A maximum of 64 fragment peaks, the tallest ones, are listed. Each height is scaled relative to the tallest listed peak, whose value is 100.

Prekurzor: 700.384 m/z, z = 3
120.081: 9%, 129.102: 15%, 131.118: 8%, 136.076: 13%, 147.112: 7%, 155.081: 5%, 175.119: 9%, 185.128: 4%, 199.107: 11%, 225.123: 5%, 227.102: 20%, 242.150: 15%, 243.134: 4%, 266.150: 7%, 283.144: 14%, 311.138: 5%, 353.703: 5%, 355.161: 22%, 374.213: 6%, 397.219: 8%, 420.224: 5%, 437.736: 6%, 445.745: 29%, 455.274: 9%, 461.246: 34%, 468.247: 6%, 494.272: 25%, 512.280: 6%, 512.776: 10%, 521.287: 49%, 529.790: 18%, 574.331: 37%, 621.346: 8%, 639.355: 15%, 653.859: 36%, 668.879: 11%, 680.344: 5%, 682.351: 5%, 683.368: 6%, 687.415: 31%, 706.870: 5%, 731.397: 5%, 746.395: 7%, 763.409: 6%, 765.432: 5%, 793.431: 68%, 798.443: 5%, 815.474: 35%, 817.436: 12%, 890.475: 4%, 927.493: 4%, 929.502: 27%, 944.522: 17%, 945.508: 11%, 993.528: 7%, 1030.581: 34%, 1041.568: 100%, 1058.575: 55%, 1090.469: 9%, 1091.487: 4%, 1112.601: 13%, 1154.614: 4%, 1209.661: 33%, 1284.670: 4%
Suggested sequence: LQGRPSPGPPAPEQLLSQAR (very strong)
Mods: none
Chemical formula: C91H151N29O28
Share of listed intensity explained: 83%
Identified fragments: 175.119 [y1]; 374.213 [y3]; 461.246 [y4]; 574.331 [y5]; 687.415 [y6]; 815.474 [y7]; 944.522 [y8]; 1041.568 [y9]; 521.287 [y9²⁺]; 1112.601 [y10]; 1209.661 [y11]; 653.859 [y12²⁺]; 929.502 [y18²⁺]; 993.528 [y19²⁺]; 242.150 [b2]; 455.274 [b4]; 639.355 [b6]; 793.431 [b8]; 397.219 [b8²⁺]; 445.745 [b9²⁺]; 494.272 [b10²⁺]; 1058.575 [b11]; 529.790 [b11²⁺]; 1284.670 [b13]; 706.870 [b14²⁺]; 763.409 [b15²⁺]; 927.493 [b18²⁺]; 798.443 [y7-NH3]; 512.280 [y9-H2O²⁺]; 512.776 [y9-NH3²⁺]; 225.123 [b2-NH3]; 621.346 [b6-H2O]; 765.432 [a8]; 1030.581 [a11]; 155.081 [int PG]; 199.107 [int PE-CO]; 227.102 [int PE]; 266.150 [int PPA]; 355.161 [int PEQ]; 420.224 [int PGPPA]; 468.247 [int PEQL]

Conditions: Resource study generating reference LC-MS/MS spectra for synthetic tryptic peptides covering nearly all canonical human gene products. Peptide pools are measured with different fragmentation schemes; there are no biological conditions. The technique used to fragment the peptides was HCD. Source: synthetic peptides.